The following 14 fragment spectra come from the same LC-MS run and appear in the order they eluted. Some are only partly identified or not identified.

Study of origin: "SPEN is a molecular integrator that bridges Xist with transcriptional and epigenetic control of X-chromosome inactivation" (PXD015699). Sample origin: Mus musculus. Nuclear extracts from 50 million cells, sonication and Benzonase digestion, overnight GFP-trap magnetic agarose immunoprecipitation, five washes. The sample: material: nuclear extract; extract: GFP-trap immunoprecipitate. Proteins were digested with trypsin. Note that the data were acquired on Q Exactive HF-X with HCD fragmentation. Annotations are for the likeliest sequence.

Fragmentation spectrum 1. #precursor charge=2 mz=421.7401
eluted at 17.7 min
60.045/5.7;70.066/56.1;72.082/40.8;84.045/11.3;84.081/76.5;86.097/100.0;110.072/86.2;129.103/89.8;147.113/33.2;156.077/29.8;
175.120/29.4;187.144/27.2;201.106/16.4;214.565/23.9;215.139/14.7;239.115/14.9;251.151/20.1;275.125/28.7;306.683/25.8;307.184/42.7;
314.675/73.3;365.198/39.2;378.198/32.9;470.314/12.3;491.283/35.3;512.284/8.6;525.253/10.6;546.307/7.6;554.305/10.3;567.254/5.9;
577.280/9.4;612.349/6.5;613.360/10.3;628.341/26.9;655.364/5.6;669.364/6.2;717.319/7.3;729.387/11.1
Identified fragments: {"60.045": "Imm-S", "84.081": "Imm-K-NH3", "86.097": "Imm-L/I", "110.072": "Imm-H", "129.103": "y1-H2O", "147.113": "y1", "187.144": "a2", "215.139": "b2", "239.115": "internal-TH", "251.151": "internal-HL", "314.675": "y6++", "365.198": "y7++", "378.198": "y4", "491.283": "y5", "628.341": "y6", "729.387": "y7"}
Shortlist:
1. LTHLSSGK: 99%
Molecular formula: C36H63N11O12; Protein match: Protein Shroom2 (Shroom2, A2ALU4)

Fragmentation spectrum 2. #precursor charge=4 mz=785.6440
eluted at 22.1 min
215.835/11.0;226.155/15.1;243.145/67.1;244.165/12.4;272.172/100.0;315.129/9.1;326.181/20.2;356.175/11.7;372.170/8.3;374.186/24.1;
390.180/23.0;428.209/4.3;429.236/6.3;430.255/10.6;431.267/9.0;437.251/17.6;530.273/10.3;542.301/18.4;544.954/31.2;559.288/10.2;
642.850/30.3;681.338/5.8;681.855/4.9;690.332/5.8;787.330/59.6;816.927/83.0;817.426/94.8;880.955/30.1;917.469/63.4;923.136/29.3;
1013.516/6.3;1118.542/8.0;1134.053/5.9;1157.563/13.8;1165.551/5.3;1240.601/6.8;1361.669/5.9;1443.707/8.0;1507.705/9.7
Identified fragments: {"226.155": "internal-PK", "243.145": "b3", "272.172": "y2", "326.181": "b4-CH4SO", "372.170": "b4-H2O", "390.180": "b4", "437.251": "internal-PGGPK", "530.273": "y10++", "544.954": "y16+++", "642.850": "y12++", "690.332": "b16++", "816.927": "y16++", "817.426": "y16++ 13C", "880.955": "y18++", "917.469": "y30+++", "1157.563": "y25++", "1443.707": "b18-CH4SO", "1507.705": "b18"}
Shortlist:
1. GGKM[+15.9949]PGGPKPGGGPGMGAPGGHPKPPHRGGGEPR: 35%
2. GGKMPGGPKPGGGPGM[+15.9949]GAPGGHPKPPHRGGGEPR: 25%
3. something else: 40%
Localization is not certain.

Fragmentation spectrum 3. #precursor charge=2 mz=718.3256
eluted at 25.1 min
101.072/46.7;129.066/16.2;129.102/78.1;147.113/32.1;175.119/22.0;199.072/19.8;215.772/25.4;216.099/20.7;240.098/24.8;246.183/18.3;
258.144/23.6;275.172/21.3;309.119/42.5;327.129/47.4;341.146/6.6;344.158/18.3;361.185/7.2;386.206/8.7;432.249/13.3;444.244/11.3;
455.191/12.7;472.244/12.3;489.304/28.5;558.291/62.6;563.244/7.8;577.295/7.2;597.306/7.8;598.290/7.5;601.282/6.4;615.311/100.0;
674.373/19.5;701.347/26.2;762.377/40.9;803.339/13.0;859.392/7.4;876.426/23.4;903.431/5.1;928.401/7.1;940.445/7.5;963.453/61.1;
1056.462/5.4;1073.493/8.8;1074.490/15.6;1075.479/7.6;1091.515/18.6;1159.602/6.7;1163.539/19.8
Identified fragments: {"101.072": "Imm-Q", "129.102": "y1-H2O", "147.113": "y1", "199.072": "b2-H2O", "216.099": "internal-SQ", "258.144": "y2-NH3", "275.172": "y2", "327.129": "b3-H2O", "341.146": "internal-GPGE", "344.158": "internal-SQQ", "386.206": "y3-H2O", "455.191": "b4-H2O", "558.291": "y5", "597.306": "y6-H2O", "598.290": "y6-NH3", "601.282": "y11-H2O++", "615.311": "y6", "762.377": "y7", "803.339": "b7-H2O", "859.392": "y8-NH3", "876.426": "y8", "963.453": "y9", "1073.493": "y10-H2O", "1074.490": "y10-NH3", "1091.515": "y10"}
Shortlist:
1. ESQQSNFGPGEQK: 99%
Molecular formula: C59H90N18O24; Protein match: AF4/FMR2 family member 4 (Aff4, Q9ESC8)

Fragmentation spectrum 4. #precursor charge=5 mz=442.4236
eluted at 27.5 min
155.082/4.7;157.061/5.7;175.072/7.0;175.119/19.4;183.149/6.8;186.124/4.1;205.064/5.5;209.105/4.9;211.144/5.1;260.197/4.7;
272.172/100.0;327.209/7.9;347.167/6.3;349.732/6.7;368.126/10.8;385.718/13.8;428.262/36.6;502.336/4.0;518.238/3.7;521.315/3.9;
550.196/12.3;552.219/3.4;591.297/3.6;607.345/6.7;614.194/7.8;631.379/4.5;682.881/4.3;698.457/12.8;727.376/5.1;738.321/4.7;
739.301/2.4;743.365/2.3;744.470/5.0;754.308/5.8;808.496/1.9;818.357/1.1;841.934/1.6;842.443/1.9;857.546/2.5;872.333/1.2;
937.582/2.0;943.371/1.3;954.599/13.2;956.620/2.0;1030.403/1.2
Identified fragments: {"157.061": "b2-H2O", "175.072": "b2", "260.197": "y2", "502.336": "y4", "631.379": "y5", "682.881": "y12++", "739.301": "b8-H2O", "841.934": "y16++", "842.443": "y16++ 13C", "857.546": "y7", "954.599": "y8"}
Shortlist:
1. SSDVHSSGSSDAHPLLENKLK: 90%
Molecular formula: C92H150N28O35; Protein match: Isoform 3 of U2 snRNP-associated SURP motif-containing protein (U2surp, Q6NV83-3)
Looks chimeric with: M[+15.9949]GYMDPR (2+, m/z 443.18): y1 175.119, b2 205.064, y2 272.172, b3 368.126, y4 518.238, b5 614.194, y6 738.321

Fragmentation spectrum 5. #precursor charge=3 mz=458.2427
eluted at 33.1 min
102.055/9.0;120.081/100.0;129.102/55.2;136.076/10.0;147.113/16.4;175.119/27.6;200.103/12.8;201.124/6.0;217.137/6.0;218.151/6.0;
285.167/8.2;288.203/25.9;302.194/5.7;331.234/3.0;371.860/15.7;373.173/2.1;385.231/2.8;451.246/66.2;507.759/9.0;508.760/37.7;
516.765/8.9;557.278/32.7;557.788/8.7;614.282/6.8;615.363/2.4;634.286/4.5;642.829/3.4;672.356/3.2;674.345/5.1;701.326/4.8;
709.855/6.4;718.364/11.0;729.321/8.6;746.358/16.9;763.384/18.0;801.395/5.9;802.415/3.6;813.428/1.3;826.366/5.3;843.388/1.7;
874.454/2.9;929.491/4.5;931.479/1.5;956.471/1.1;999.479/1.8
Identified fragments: {"102.055": "Imm-E", "129.102": "y1-H2O", "147.113": "y1", "200.103": "b2", "201.124": "y2-NH3", "218.151": "y2", "331.234": "y3", "642.829": "y11-NH3++", "672.356": "y6", "801.395": "y7", "929.491": "y8"}
Shortlist:
1. AQLMKEDPELAK: 90%
Molecular formula: C59H101N15O20S; Protein match: E3 ubiquitin-protein ligase TRIP12 (Trip12, G5E870)

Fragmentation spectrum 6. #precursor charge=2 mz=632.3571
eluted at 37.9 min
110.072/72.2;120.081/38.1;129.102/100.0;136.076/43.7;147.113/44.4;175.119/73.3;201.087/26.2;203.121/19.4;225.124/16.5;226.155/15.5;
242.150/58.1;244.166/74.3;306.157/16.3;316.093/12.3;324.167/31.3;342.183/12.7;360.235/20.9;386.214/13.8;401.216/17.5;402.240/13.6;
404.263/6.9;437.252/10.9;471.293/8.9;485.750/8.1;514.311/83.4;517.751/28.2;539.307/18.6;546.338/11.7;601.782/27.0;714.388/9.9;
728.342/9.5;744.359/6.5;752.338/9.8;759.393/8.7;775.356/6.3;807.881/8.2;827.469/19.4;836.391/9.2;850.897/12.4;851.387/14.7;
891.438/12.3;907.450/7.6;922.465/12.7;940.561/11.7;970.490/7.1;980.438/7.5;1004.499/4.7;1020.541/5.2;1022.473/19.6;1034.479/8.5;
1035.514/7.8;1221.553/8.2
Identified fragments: {"110.072": "Imm-H", "129.102": "y1-H2O", "147.113": "y1", "226.155": "y2-H2O", "244.166": "y2", "306.157": "b3-H2O", "324.167": "b3", "437.252": "b4", "471.293": "y4", "539.307": "y9++", "827.469": "y7", "1020.541": "b9"}
Shortlist:
1. VSHLLQDNLPK: 99%
Molecular formula: C56H94N16O17; Protein match: 5-aminolevulinate synthase, non-specific, mitochondrial (Alas1, Q8VC19)

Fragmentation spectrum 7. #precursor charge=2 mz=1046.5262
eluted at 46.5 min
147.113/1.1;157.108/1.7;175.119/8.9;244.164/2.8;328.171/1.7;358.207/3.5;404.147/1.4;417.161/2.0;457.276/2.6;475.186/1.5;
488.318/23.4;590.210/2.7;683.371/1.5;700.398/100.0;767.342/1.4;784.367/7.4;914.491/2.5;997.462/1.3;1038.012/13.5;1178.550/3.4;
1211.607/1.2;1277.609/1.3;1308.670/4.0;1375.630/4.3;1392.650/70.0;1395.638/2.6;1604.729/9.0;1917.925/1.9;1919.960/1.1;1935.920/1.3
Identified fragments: {"157.108": "y1-H2O", "175.119": "y1", "328.171": "b3", "488.318": "y4", "683.371": "y6-NH3", "700.398": "y6", "767.342": "b8-NH3", "784.367": "b8", "914.491": "y8", "1038.012": "parent-NH3++", "1178.550": "b12", "1211.607": "y11", "1277.609": "b13", "1308.670": "y12", "1375.630": "b14-NH3", "1392.650": "b14", "1604.729": "b16", "1917.925": "b19", "1935.920": "y19"}
Shortlist:
1. RGNPASSNPPAEVDPDTVLR: 90%
Molecular formula: C87H142N28O32; Protein match: Polymerase delta-interacting protein 3 (Poldip3, Q8BG81)

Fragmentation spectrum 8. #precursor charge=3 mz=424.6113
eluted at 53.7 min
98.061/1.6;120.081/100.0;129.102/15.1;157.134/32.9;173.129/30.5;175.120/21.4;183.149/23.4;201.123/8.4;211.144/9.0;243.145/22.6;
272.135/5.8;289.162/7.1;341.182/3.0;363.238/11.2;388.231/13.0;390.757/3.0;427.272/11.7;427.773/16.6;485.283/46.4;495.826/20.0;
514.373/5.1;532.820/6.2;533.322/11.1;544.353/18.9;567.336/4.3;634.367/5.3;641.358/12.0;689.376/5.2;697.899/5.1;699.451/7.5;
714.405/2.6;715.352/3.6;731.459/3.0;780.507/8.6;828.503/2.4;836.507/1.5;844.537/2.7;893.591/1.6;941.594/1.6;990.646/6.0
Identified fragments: {"129.102": "y1-H2O", "157.134": "a2", "363.238": "y10+++", "390.757": "y7++", "495.826": "y9++", "544.353": "y10++", "780.507": "y7", "893.591": "y8", "941.594": "b9", "990.646": "y9"}
Shortlist:
1. ALPPLPRPVALK: 90%
Molecular formula: C61H106N16O13; Protein match: NAD-dependent protein deacylase sirtuin-6 (Sirt6, P59941)

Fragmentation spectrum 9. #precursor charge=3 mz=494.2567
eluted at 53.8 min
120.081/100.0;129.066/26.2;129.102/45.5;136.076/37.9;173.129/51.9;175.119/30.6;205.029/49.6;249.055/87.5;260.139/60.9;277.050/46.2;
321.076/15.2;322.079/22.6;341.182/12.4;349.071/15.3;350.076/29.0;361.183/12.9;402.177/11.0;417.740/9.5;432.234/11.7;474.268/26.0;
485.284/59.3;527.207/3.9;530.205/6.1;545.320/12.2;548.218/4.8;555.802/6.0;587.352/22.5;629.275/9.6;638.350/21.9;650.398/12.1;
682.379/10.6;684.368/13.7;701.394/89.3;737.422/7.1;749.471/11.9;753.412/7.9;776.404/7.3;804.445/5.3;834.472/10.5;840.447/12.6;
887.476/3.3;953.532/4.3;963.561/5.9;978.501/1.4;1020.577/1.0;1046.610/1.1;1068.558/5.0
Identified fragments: {"120.081": "Imm-F", "129.102": "y1-H2O", "417.740": "y7++", "530.205": "b5-H2O", "548.218": "b5", "629.275": "b6-H2O", "638.350": "y5", "737.422": "y6", "834.472": "y7", "1020.577": "y9"}
Shortlist:
1. TPMMSVPVFDTKK: 90%
Molecular formula: C66H109N15O19S2; Protein match: DNA-directed RNA polymerase I subunit RPA1 (Polr1a, O35134)
Looks chimeric with: TWNLIEGR (2+, m/z 494.76): y1 175.119, y3 361.183, b3 402.177, y4 474.268, y5 587.352, y6 701.394, y7 887.476

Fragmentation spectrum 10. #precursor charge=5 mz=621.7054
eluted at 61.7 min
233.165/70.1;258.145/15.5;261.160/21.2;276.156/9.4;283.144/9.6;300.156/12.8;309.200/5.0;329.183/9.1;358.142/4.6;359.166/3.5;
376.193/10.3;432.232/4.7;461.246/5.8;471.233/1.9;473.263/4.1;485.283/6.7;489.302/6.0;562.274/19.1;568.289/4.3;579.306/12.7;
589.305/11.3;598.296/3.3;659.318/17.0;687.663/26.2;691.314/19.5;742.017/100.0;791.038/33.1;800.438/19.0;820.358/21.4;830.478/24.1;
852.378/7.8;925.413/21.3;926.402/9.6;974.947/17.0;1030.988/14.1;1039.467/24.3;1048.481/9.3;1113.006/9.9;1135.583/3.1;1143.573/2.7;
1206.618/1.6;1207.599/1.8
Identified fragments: {"359.166": "y3-NH3", "376.193": "y3", "562.274": "y4", "598.296": "y15+++", "659.318": "b16+++", "691.314": "y5", "820.358": "y6", "1207.599": "b20++"}
Shortlist:
1. DDKEYQEYLKRPPESPPIVEEWNSR: 90%
Molecular formula: C138H206N36O46; Protein match: RNA guanine-N7 methyltransferase activating subunit (Ramac, Q9CQY2)

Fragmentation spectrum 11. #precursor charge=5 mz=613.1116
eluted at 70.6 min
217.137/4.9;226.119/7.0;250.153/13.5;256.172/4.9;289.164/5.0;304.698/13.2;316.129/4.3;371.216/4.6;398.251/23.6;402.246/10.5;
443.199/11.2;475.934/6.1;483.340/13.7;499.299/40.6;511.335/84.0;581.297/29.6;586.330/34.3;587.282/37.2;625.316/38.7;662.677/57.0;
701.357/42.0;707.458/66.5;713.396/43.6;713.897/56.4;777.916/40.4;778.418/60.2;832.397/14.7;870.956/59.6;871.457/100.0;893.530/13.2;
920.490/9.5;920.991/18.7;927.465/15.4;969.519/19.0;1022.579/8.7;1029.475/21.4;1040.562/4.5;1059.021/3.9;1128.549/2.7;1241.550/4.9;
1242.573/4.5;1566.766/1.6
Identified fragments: {"250.153": "y4++", "289.164": "y2", "402.246": "y3", "443.199": "b4", "499.299": "y4", "586.330": "y5", "587.282": "b16+++", "662.677": "b18+++", "701.357": "y6", "832.397": "y7", "927.465": "y8-H2O", "1059.021": "b19++"}
Shortlist:
1. NGRDPGEVRPDITHQSLLMLMDSPLNR: 90%
Molecular formula: C128H213N41O42S2; Protein match: Ribosomal RNA small subunit methyltransferase NEP1 (Emg1, O35130)

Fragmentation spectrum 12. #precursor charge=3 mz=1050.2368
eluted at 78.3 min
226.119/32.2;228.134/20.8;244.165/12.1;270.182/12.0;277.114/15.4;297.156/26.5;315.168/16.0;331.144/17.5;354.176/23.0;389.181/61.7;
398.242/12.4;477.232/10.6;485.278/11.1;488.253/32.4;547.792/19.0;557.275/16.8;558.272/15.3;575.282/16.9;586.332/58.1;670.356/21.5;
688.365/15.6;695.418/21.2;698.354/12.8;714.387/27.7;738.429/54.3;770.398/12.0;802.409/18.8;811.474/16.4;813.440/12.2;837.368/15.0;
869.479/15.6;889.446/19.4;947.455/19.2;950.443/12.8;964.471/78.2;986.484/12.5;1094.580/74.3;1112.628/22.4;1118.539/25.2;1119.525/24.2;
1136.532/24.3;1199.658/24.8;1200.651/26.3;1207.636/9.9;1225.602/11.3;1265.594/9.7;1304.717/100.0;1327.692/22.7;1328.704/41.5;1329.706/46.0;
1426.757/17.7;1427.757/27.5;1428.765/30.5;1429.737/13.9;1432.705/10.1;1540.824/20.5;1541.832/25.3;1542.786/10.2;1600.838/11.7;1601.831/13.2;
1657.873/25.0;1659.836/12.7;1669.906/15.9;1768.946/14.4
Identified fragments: {"226.119": "internal-GPA", "270.182": "b3", "297.156": "internal-AQP", "315.168": "internal-VSQ", "354.176": "internal-GPAQ", "398.242": "b4", "547.792": "y10++", "695.418": "b7", "738.429": "y7", "869.479": "y8", "1094.580": "y10", "1304.717": "y12", "1327.692": "y26++", "1600.838": "y15", "1601.831": "y15 13C", "1657.873": "y16"}
Shortlist:
1. VVAQPSLPAVSQQSVGPAQPLPQMPAGPQIR: 90%
Molecular formula: C139H230N40O41S; Protein match: Nuclear factor related to kappa-B-binding protein (Nfrkb, Q6PIJ4)

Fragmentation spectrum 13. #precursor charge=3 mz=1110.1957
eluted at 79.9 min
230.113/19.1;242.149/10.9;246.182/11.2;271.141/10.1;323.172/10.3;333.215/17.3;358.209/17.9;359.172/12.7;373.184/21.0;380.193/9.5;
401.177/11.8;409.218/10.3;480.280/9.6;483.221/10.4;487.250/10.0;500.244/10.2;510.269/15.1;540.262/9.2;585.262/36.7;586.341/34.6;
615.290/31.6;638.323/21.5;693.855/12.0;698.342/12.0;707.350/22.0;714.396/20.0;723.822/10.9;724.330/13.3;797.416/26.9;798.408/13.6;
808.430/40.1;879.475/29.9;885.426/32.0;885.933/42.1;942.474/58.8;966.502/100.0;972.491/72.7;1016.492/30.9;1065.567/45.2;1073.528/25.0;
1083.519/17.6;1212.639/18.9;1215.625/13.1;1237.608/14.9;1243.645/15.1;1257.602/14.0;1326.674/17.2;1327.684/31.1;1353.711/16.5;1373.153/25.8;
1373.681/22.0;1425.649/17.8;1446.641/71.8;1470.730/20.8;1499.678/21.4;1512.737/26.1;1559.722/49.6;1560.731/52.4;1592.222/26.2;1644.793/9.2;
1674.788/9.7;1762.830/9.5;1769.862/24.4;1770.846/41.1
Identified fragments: {"246.182": "y2", "333.215": "y3", "373.184": "b3", "480.280": "y4", "585.262": "b5", "698.342": "b6", "723.822": "b12++", "724.330": "b12++ 13C", "797.416": "b7", "885.426": "y14++", "885.933": "y14++ 13C", "1073.528": "b9", "1446.641": "b12", "1559.722": "b13", "1560.731": "b13 13C", "1769.862": "y14"}
Shortlist:
1. SERPDLVFEEEDLPYEEEIMRNQFSVK: 90%
Molecular formula: C146H222N36O51S; Protein match: Pre-mRNA-splicing factor SYF1 (Xab2, Q9DCD2)

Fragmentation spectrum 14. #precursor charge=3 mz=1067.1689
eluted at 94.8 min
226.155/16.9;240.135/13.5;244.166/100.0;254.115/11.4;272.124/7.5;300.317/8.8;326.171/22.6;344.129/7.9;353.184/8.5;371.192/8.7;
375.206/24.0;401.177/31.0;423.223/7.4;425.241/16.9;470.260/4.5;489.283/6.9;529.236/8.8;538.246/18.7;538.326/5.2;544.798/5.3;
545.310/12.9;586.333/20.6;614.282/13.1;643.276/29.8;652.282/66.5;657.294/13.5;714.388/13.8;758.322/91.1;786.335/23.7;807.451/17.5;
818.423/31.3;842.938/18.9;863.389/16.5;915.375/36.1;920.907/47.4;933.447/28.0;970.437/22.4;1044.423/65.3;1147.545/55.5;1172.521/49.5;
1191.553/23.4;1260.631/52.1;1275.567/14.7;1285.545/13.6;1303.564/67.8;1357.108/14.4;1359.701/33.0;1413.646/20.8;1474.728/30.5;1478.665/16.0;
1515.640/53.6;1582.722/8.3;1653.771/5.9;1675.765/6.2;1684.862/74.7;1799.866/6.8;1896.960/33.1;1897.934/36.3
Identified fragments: {"226.155": "y2-H2O", "244.166": "y2", "326.171": "internal-DPL", "344.129": "internal-MPD", "375.206": "y3", "401.177": "b3", "423.223": "internal-PDPL", "425.241": "internal-PLDV", "529.236": "b4", "538.326": "internal-PLDVI", "545.310": "y5", "643.276": "b10-H2O++", "652.282": "b10++", "657.294": "b5", "758.322": "b12++", "786.335": "b6", "818.423": "y7", "842.938": "y15++", "863.389": "b14++", "915.375": "b7", "920.907": "b15++", "933.447": "y8", "970.437": "b16++", "1044.423": "b8", "1147.545": "y10", "1172.521": "b9", "1191.553": "b20++", "1260.631": "y11", "1275.567": "b21-H2O++", "1285.545": "b10-H2O", "1303.564": "b10", "1359.701": "y12", "1474.728": "y13", "1478.665": "b25++", "1515.640": "b12", "1684.862": "y15", "1799.866": "y16", "1896.960": "y17"}
Shortlist:
1. REDQQEEEKMPDPLDVIDVDWSGLMPK: 99%
Molecular formula: C137H215N35O49S2; Protein match: Zinc finger CCCH domain-containing protein 13 (Zc3h13, E9Q784)